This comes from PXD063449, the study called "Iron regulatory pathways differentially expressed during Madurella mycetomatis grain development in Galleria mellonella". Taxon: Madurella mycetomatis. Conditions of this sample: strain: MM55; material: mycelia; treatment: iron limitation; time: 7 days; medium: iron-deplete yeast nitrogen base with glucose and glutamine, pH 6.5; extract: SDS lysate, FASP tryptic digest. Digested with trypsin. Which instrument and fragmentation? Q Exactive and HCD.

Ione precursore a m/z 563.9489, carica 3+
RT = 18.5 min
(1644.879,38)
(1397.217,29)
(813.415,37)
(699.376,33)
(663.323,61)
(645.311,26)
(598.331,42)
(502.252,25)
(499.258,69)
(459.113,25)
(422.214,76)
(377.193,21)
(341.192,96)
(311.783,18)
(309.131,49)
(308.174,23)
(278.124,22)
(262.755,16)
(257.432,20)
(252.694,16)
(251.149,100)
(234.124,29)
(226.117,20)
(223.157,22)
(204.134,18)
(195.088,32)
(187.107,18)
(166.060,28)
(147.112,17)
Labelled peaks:
147.112 y1
204.134 y2
341.192 y3
499.258 y5
598.331 y6
699.376 y7
813.415 y8
251.149 b2
308.174 b3
422.214 b4
663.323 b7
187.107 y2-NH3
645.311 b7-H2O
223.157 a2
195.088 int HG
309.131 int HGN
Putative peptide: IHGNPSGVDNTVSAHGK
Estimated probability: 99%
Modifications: none; Monoisotopic mass: 1688.8230 Da; Precursor mass error: +1.1 ppm; Explained intensity: 70%; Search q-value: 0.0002; Neutral mass: 1688.825 Da; Specificity: one end was not made by the enzyme; Stretches of unproven order: I1-H2, P5-G7, V8-D9, S13-A14